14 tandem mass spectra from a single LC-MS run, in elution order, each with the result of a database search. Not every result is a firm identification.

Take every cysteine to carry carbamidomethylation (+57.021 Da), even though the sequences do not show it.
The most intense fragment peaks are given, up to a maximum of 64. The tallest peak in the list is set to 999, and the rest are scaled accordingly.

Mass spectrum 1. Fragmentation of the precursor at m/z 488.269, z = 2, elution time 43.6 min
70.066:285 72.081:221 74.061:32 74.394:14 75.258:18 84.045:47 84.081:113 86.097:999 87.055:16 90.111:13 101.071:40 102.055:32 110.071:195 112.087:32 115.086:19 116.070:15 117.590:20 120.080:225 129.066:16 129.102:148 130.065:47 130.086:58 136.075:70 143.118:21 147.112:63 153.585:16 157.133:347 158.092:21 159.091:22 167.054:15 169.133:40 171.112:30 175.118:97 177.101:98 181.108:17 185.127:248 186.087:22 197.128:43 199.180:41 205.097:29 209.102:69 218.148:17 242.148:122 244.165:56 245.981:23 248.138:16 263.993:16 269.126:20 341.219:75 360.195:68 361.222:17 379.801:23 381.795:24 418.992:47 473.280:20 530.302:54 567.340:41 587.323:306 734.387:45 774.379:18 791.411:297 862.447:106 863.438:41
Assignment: LAGFGGLGQR (firm)
Monoisotopic mass: 974.5298 Da
Protein match: Uncharacterized protein (NITMOv2_1768, A0A0K2GB67)
Residues: 160-169
Protein's organism: Nitrospira moscoviensis
Residues the ladder does not order: G8-Q9
Fragment ions: imm. Q-NH3 = 84.05 | imm. L/I = 86.10 | imm. Q = 101.07 | imm. R-NH3 = 112.09 | imm. F = 120.08 | internal-AG = 129.07 | internal-GL-CO = 143.12 | a(2)+ = 157.13 | y(1)-NH3+ = 158.09 | internal-GL = 171.11 | y(1)+ = 175.12 | internal-GF-CO = 177.10 | b(2)+ = 185.13 | internal-GQ = 186.09 | internal-GF = 205.10 | b(3)+ = 242.15 | y(3)+ = 360.20 | y(4)+ = 473.28 | y(5)+ = 530.30 | y(6)+ = 587.32 | y(7)+ = 734.39 | y(8)-NH3+ = 774.38 | y(8)+ = 791.41 | y(9)+ = 862.45

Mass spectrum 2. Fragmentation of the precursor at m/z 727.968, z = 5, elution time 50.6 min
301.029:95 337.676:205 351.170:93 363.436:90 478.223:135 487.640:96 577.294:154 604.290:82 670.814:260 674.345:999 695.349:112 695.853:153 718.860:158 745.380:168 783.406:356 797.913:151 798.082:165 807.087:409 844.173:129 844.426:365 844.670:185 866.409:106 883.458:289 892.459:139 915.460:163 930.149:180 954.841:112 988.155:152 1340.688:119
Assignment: FLADARPAAQIADRRPTSPSPEAPTGN(+0.98)TAPVESSR as its M+1 isotope (speculative); or FLADARPAAQIADRRPTSPSPEAPTGNTAPVESSR as its M+2 isotope (speculative)
The extra dalton could be deamidation or an isotope peak.
Fragment ions, taking the likeliest candidate: y(6)++ = 337.68 | y(4)+ = 478.22 | y(5)+ = 577.29 | y(6)+ = 674.35 | y(7)+ = 745.38 | b(22)+++ = 783.41 | b(23)+++ = 807.09 | b(13)+ = 1340.69

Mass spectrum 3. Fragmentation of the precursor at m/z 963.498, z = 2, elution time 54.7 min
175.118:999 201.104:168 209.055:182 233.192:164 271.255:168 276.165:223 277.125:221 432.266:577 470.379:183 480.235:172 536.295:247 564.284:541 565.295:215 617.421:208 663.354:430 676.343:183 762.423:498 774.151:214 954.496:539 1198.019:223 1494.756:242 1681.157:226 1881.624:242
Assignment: AAGVQHVVWSTLEDTRR as its M+1 isotope (good)
Monoisotopic mass: 1923.9915 Da
Protein match: NmrA-like family domain-containing protein 1 (NMRAL, A0A0K2GHQ7)
Residues: 105-121
Protein's organism: Nitrospira moscoviensis
Residues the ladder does not order: A1-H6, W9-D14, T15-R16
Fragment ions: y(1)+ = 175.12 | y(3)+ = 432.27 | a(6)+ = 536.30 | b(6)+ = 564.28 | b(7)+ = 663.35 | b(8)+ = 762.42

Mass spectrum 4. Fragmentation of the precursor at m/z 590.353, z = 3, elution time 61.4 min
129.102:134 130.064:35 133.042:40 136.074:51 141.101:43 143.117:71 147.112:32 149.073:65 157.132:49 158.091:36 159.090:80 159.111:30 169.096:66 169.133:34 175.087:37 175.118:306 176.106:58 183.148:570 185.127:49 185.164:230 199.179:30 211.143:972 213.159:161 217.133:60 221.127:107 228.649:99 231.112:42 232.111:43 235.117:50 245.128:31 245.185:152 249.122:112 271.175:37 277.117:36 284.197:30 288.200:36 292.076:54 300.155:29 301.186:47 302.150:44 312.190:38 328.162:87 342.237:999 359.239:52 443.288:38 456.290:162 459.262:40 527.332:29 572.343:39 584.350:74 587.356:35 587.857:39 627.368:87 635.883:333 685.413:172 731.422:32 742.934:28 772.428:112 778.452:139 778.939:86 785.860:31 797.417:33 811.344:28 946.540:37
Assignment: VLADVPPLPERPVPIR as its M+1 isotope (good)
Monoisotopic mass: 1767.0407 Da
Protein match: Pseudouridine synthase (ymfC, A0A0K2GA05)
Residues: 116-131
Protein's organism: Nitrospira moscoviensis
Residues the ladder does not order: V1-L2, P7-P14
Fragment ions: y(1)-NH3+ = 158.09 | y(1)+ = 175.12 | a(2)+ = 185.16 | b(2)+ = 213.16 | y(2)-NH3+ = 271.18 | b(3)+ = 284.20 | y(2)+ = 288.20 | internal-LAD = 300.16 | p-NH3+++ = 584.35 | y(10)++ = 587.36 | y(10)++ isotope = 587.86 | y(11)-NH3++ = 627.37 | y(11)++ = 635.88 | y(12)++ = 685.41 | y(13)++ = 742.93 | y(14)++ = 778.45 | y(8)-NH3+ = 946.54

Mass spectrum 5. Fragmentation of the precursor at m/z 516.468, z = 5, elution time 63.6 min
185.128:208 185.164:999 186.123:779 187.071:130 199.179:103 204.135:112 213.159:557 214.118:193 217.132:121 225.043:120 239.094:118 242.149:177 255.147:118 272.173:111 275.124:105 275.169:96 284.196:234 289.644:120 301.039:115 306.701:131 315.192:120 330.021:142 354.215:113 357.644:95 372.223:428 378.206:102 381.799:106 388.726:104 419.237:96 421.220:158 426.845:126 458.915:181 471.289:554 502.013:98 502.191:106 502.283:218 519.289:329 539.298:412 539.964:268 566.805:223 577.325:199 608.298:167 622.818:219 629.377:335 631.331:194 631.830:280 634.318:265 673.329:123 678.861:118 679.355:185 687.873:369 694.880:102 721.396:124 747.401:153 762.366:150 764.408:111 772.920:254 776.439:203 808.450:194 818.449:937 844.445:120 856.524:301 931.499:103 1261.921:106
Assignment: MTGEETTVLAGLLEEHRPQPGRR as its M+1 isotope (good)
Monoisotopic mass: 2576.3129 Da
Protein match: Formate dehydrogenase, gamma subunit (fdsG, A0A0K2GH83)
Residues: 1-23
Protein's organism: Nitrospira moscoviensis
Residues the ladder does not order: M1-L9, G11-L12, H16-R23
Fragment ions: internal-LAG = 242.15 | internal-VLA = 284.20 | y(9)+++ = 378.21 | y(10)+++ = 421.22 | y(11)+++ = 458.92 | y(8)++ = 502.28 | y(14)+++ = 539.30 | y(9)++ = 566.81 | y(10)-NH3++ = 622.82 | y(10)++ = 631.33 | y(10)++ isotope = 631.83 | y(11)-H2O++ = 678.86 | y(11)-NH3++ = 679.36 | y(11)++ = 687.87 | y(13)-NH3++ = 764.41 | y(13)++ = 772.92 | y(14)++ = 808.45

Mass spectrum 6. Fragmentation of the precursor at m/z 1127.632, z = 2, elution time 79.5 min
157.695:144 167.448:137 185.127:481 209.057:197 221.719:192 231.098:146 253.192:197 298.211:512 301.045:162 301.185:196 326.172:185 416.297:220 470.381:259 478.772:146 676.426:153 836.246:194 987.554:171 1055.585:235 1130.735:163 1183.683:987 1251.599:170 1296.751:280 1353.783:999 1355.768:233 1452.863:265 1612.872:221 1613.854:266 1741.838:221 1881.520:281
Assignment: LAILTECVGLPVNQVTELRK as its M+1 isotope (good)
Monoisotopic mass: 2252.2562 Da
Protein match: Multifunctional fusion protein (rplJL, A0A0K2G9H7)
Residues: 22-41
Protein's organism: Nitrospira moscoviensis
Residues the ladder does not order: L1-A2, L4-E6, P11-V12, N13-E17, L18-K20
Fragment ions: b(2)+ = 185.13 | internal-TE = 231.10 | b(3)+ = 298.21 | y(3)+ = 416.30 | y(8)+ = 987.55 | y(10)+ = 1183.68 | y(11)+ = 1296.75 | y(12)+ = 1353.78 | y(13)+ = 1452.86 | y(14)+ = 1612.87

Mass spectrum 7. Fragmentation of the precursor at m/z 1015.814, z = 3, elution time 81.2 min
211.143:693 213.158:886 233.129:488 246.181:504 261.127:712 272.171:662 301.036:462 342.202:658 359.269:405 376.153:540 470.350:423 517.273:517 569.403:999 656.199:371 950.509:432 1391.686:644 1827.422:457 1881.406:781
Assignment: IVEFADFYCPHCHHFEETGVPLLVK as its M+1 isotope (tentative)
Fragment ions: b(2)+ = 213.16 | y(2)+ = 246.18 | b(3)+ = 342.20 | y(3)+ = 359.27 | y(5)+ = 569.40

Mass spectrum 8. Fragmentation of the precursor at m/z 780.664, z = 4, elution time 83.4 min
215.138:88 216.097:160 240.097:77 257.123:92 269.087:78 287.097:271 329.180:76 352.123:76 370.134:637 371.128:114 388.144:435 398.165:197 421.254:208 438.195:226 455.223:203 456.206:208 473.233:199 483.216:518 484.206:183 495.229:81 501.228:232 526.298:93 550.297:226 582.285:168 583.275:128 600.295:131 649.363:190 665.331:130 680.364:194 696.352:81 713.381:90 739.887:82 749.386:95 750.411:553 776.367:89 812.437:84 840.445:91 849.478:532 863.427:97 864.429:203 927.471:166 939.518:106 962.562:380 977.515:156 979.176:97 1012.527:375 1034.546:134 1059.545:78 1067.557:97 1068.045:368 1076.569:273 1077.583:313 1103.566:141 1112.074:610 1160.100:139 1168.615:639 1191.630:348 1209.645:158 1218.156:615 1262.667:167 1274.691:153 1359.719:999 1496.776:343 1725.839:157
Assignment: AIN(+0.98)GNTIVLAQGLKNDHPANDIVTVEFVR (fair); or AINGN(+0.98)TIVLAQGLKNDHPANDIVTVEFVR (speculative)
The doubt is over which residue is modified.
Protein match: Plastocyanin-like domain-containing protein (NITMOv2_3660, A0A0K2GHG0)
Residues: 904-932
Protein's organism: Nitrospira moscoviensis
Fragment ions, taking the likeliest candidate: internal-TI = 215.14 | internal-NT = 216.10 | internal-AQG = 257.12 | internal-N(+0.98)GN = 287.10 | internal-NTI = 329.18 | internal-N(+0.98)GNT = 388.14 | internal-PAND = 398.17 | y(3)+ = 421.25 | internal-KNDH = 495.23 | y(4)+ = 550.30 | y(5)+ = 649.36 | y(12)++ = 680.36 | y(13)-H2O++ = 739.89 | y(6)+ = 750.41 | b(16)++ = 812.44 | y(7)+ = 849.48 | y(15)++ = 863.43 | y(16)++ = 927.47 | y(8)+ = 962.56 | y(27)+++ = 979.18 | y(18)++ = 1012.53 | y(19)-H2O++ = 1067.56 | y(19)-NH3++ = 1068.05 | y(9)+ = 1077.58 | y(20)-NH3++ = 1103.57 | y(20)++ = 1112.07 | y(21)-NH3++ = 1160.10 | y(21)++ = 1168.62 | y(10)+ = 1191.63 | y(22)-NH3++ = 1209.65 | y(22)++ = 1218.16 | y(11)+ = 1262.67 | y(23)++ = 1274.69 | y(12)+ = 1359.72 | y(13)+ = 1496.78 | y(15)+ = 1725.84

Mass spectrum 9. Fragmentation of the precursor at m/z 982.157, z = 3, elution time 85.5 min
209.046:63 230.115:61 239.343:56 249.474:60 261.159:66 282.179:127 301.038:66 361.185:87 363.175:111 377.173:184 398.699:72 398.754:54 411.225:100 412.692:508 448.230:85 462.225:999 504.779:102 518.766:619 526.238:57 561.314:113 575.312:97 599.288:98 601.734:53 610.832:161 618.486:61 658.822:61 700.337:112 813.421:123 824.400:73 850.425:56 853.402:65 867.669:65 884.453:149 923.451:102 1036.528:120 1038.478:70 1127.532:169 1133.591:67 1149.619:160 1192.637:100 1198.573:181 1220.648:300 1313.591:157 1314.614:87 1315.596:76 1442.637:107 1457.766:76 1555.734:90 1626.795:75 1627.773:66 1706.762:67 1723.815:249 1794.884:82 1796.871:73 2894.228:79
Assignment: DRSWAHAVLIAPALEDANEALTHTADR as its M+1 isotope (firm)
Monoisotopic mass: 2942.4635 Da
Protein match: Outer membrane lipoprotein BamD-like domain-containing protein (NITMOv2_2231, A0A0K2GDF4)
Residues: 116-142
Protein's organism: Nitrospira moscoviensis
Residues the ladder does not order: D1-H6, N18-E19, A25-R27
Fragment ions: internal-IAP = 282.18 | y(3)+ = 361.19 | b(6)++ = 377.17 | y(7)-NH3++ = 398.70 | internal-PALE = 411.23 | b(7)++ = 412.69 | y(4)+ = 462.23 | b(9)++ = 518.77 | b(10)++ = 575.31 | y(5)+ = 599.29 | b(11)++ = 610.83 | y(6)+ = 700.34 | y(7)+ = 813.42 | y(16)-H2O++ = 853.40 | y(8)+ = 884.45 | b(8)+ = 923.45 | b(9)+ = 1036.53 | y(10)+ = 1127.53 | b(10)+ = 1149.62 | y(11)+ = 1198.57 | b(11)+ = 1220.65 | y(12)+ = 1313.59 | y(13)+ = 1442.64 | y(14)+ = 1555.73 | y(15)+ = 1626.80 | y(16)+ = 1723.82 | y(17)+ = 1794.88

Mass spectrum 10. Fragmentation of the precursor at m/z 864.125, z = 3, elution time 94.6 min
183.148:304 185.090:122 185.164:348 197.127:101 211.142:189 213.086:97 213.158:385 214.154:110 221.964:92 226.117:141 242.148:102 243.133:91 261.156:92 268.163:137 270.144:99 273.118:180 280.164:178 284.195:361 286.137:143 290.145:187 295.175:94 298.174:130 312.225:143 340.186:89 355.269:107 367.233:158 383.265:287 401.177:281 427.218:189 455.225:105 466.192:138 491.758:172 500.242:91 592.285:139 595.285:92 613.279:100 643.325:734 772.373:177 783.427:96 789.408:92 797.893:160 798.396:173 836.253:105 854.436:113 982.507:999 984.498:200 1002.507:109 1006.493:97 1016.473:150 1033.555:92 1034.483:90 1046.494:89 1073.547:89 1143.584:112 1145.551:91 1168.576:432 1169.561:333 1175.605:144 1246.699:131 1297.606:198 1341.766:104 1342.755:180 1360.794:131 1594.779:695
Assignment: TGNQVAVLVLPSLEGEPLEPFSHR as its M+1 isotope (good)
Monoisotopic mass: 2588.3599 Da
Protein match: TPM domain-containing protein (NITMOv2_4639, A0A0K2GJ90)
Residues: 59-82
Protein's organism: Nitrospira moscoviensis
Residues the ladder does not order: T1-N3, A6-L8, P11-L13, G15-E16, P17-L18, P20-R24
Fragment ions: b(3)+ = 273.12 | internal-LPS-H2O = 280.16 | internal-AVL = 284.20 | internal-LPS = 298.17 | internal-VLV = 312.23 | internal-EPL = 340.19 | internal-VAVL = 383.27 | b(4)+ = 401.18 | internal-PSLE = 427.22 | y(8)++ = 491.76 | b(5)+ = 500.24 | internal-PSLEGE = 613.28 | y(5)+ = 643.33 | y(6)+ = 772.37 | b(8)+ = 783.43 | y(14)++ = 797.89 | y(14)++ isotope = 798.40 | y(15)++ = 854.44 | y(8)+ = 982.51 | y(10)+ = 1168.58 | y(11)+ = 1297.61 | y(14)+ = 1594.78

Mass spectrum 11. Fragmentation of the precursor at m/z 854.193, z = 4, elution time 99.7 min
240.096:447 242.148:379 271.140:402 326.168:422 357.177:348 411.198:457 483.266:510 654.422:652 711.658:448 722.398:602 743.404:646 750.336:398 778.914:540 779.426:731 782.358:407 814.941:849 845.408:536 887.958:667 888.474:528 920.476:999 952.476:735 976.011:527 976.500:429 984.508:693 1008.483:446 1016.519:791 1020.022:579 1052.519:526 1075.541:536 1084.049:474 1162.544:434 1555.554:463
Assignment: IKAELVAAQEQQAQEM(+15.99)AAAQTVEAALEELRR as its M+2 isotope (tentative)
Fragment ions: internal-VAA = 242.15 | internal-AAQ = 271.14 | b(6)+ = 654.42 | y(13)++ = 743.40 | y(14)++ = 778.91 | y(16)++ = 887.96 | y(17)-CH4SO++ = 920.48 | y(17)++ = 952.48 | y(18)-CH4SO++ = 984.51 | y(18)++ = 1016.52

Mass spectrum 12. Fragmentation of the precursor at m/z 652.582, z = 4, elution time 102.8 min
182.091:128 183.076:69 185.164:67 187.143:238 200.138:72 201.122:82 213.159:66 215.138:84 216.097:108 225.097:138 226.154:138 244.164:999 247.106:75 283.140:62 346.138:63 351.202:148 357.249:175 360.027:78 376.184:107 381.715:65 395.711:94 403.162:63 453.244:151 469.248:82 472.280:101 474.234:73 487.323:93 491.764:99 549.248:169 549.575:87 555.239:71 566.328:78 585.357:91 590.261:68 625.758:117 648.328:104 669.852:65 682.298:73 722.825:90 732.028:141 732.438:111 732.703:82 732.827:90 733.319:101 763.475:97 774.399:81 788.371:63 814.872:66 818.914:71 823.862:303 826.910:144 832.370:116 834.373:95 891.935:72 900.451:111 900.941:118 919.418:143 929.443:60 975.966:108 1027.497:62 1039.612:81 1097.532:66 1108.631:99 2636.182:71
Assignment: QATIGISHFAQDALGDIVFLDLPK with a potassium ion in place of a proton (+37.956 Da); the site is not settled (tentative)
Fragment ions: b(2)-H2O+ = 182.09 | b(2)-NH3+ = 183.08 | internal-IV-CO = 185.16 | internal-TI-CO = 187.14 | internal-IS = 201.12 | internal-IV = 213.16 | internal-TI = 215.14 | internal-SH = 225.10 | y(2)-H2O+ = 226.15 | y(2)+ = 244.16 | b(3)-H2O+ = 283.14 | y(3)+ = 357.25 | internal-FLD = 376.18 | b(8)-H2O++ = 395.71 | b(5)-H2O+ = 453.24 | b(9)-H2O++ = 469.25 | y(4)+ = 472.28 | b(6)-H2O+ = 566.33 | y(5)+ = 585.36 | p-NH3++++ = 648.33 | y(12)++ = 669.85 | y(20)+++ = 732.03 | y(6)+ = 732.44 | b(16)-NH3++ = 823.86 | y(15)++ = 826.91 | b(16)++ = 832.37 | y(16)-NH3++ = 891.94 | y(16)++ = 900.45 | b(18)-H2O++ = 929.44 | y(20)++ = 1097.53

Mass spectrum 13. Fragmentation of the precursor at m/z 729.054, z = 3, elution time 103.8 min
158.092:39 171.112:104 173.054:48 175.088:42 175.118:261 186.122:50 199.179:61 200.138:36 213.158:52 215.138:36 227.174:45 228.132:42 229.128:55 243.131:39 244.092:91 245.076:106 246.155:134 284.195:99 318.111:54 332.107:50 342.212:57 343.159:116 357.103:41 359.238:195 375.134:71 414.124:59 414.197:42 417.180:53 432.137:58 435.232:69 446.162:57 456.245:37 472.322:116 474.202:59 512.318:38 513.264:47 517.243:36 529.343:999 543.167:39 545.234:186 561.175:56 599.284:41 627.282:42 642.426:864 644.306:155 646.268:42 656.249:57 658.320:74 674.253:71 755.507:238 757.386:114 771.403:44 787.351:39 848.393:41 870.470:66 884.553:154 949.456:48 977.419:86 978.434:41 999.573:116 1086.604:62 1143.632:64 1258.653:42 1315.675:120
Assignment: VAMDQVILGN(+0.98)GSDEILGLLAR (firm)
Monoisotopic mass: 2184.1460 Da
Protein match: Histidinol-phosphate aminotransferase (hisC, A0A0K2G736)
Residues: 81-101
Protein's organism: Nitrospira moscoviensis
Residues the ladder does not order: V1-A2, M3-D4
Fragment ions: y(1)-NH3+ = 158.09 | b(2)+ = 171.11 | internal-GN(+0.98) = 173.05 | y(1)+ = 175.12 | internal-IL-CO = 199.18 | internal-QV-CO = 200.14 | internal-VI = 213.16 | internal-EI-CO = 215.14 | internal-IL = 227.17 | internal-QV = 228.13 | y(2)-NH3+ = 229.13 | internal-EI = 243.13 | internal-DQ = 244.09 | internal-DE = 245.08 | y(2)+ = 246.16 | internal-ILG = 284.20 | internal-AMD = 318.11 | internal-SDE = 332.11 | y(3)-NH3+ = 342.21 | internal-DQV = 343.16 | y(3)+ = 359.24 | internal-MDQ = 375.13 | b(4)+ = 417.18 | internal-DQVI = 456.25 | y(4)+ = 472.32 | internal-MDQV = 474.20 | y(5)-NH3+ = 512.32 | a(5)+ = 517.24 | y(5)+ = 529.34 | b(5)+ = 545.23 | b(6)-NH3+ = 627.28 | y(6)+ = 642.43 | b(6)+ = 644.31 | y(7)+ = 755.51 | b(7)+ = 757.39 | b(8)+ = 870.47 | y(8)+ = 884.55 | y(9)+ = 999.57 | y(10)+ = 1086.60 | y(11)+ = 1143.63 | y(12)+ = 1258.65 | y(13)+ = 1315.68

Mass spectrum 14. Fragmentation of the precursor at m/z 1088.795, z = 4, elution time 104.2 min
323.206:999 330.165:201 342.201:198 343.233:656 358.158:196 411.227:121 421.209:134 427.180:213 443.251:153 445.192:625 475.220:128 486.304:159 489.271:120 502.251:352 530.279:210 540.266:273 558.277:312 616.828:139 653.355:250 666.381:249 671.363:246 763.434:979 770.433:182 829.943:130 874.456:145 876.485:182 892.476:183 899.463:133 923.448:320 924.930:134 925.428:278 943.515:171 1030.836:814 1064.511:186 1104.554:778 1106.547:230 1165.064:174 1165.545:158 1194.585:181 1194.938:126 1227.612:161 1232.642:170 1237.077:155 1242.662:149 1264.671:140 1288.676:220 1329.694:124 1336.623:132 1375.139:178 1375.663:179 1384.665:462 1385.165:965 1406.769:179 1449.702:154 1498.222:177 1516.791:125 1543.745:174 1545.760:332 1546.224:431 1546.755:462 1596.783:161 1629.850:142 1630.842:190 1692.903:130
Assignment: SLEDILVEFLTPPKPPTPLDAIDEGDEGEKPDEPPPEPVK as its M+2 isotope (good)
Monoisotopic mass: 4349.1730 Da
Protein match: Glucokinase (glk, A0A0K2G7X1)
Residues: 39-78
Protein's organism: Nitrospira moscoviensis
Residues the ladder does not order: S1-E3, F9-L10, P12-K14, P15-T17, P18-D23, E24-E29, P31-D32, P35-E37, P38-K40
Fragment ions: internal-PPK = 323.21 | b(3)+ = 330.17 | internal-DIL = 342.20 | y(3)+ = 343.23 | internal-LED = 358.16 | internal-EPPP = 421.21 | b(4)-H2O+ = 427.18 | b(4)+ = 445.19 | internal-LVEF = 489.27 | a(5)+ = 530.28 | b(5)-H2O+ = 540.27 | b(5)+ = 558.28 | y(11)++ = 616.83 | b(6)-H2O+ = 653.36 | y(6)+ = 666.38 | b(6)+ = 671.36 | y(7)+ = 763.43 | b(7)+ = 770.43 | y(8)-H2O+ = 874.46 | y(8)+ = 892.48 | b(8)+ = 899.46 | y(26)+++ = 923.45 | y(17)++ = 924.93 | y(17)++ isotope = 925.43 | y(29)+++ = 1030.84 | y(30)+++ = 1064.51 | y(10)+ = 1104.55 | y(11)+ = 1232.64 | y(23)++ = 1237.08 | b(11)-H2O+ = 1242.66 | y(26)-H2O++ = 1375.66 | y(26)++ = 1384.67 | y(26)++ isotope = 1385.17 | y(29)++ = 1545.76

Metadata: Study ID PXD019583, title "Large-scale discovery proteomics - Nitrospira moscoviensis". Source species: Nitrospira moscoviensis. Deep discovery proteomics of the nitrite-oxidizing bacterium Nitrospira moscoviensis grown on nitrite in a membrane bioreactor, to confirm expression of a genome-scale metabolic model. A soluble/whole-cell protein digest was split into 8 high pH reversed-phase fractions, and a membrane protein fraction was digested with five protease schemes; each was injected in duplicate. Experimental condition: run type: fraction series; strain: M-1; genome: NZ_CP011801.1; material: cells; medium: NOB mineral salts medium with nitrite; setting: membrane bioreactor, steady state; extract: soluble protein fraction, high pH reversed-phase fractionated; fraction: high pH fraction 6. The digest was prepared with trypsin. Instrument: Q Exactive.